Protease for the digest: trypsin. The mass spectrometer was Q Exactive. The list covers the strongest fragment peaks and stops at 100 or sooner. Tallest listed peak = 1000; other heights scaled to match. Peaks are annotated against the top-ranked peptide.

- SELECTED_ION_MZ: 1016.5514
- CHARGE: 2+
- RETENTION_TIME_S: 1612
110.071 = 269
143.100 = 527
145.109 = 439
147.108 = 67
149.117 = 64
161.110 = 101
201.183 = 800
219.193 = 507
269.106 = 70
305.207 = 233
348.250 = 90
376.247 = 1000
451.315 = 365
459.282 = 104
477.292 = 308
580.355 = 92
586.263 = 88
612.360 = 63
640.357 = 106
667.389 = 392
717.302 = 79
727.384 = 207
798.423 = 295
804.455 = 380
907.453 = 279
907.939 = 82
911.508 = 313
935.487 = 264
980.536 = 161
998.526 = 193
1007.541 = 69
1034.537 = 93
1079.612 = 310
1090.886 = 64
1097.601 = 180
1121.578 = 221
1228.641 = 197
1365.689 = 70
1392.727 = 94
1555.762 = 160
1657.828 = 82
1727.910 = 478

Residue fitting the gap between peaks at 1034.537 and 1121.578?
The gap comes to 87.041. The residue that fits is serine (S), residue mass 87.032.

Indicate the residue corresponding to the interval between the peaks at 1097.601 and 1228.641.
The match is methionine (M): gap 131.040, residue mass 131.040.

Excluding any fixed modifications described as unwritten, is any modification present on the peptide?
Yes. Modification(s): an iTRAQ 8-plex tag on the N-terminus and an iTRAQ 8-plex tag on K13.

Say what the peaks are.
451.315 y1; 580.355 y2; 667.389 y3; 804.455 y4; 935.487 y5; 1034.537 y6; 1121.578 y7; 1392.727 y10; 376.247 b1; 477.292 b2; 640.357 b3; 727.384 b4; 798.423 b5; 911.508 b6; 998.526 b7; 1097.601 b8; 1228.641 b9; 1365.689 b10; 459.282 b2-18; 980.536 b7-18; 1079.612 b8-18; 348.250 a1; 612.360 a3; 1007.541 parent-18^2; 269.106 internal-MH; 110.071 Imm-H; 305.207 cleaved tag

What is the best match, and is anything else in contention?
[+304.2054]-ATYSALSVMHSEK[+304.2054]
Certainty: confident

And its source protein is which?
Beta globin (Q8JH87), residues 83 to 95.

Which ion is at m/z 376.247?
That's b1 at m/z 376.247, in other words the first residue (A), charge 1+.

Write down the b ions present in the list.
b1, b2, b3, b4, b5, b6, b7, b8, b9 and b10.

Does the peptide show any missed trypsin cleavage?
Zero.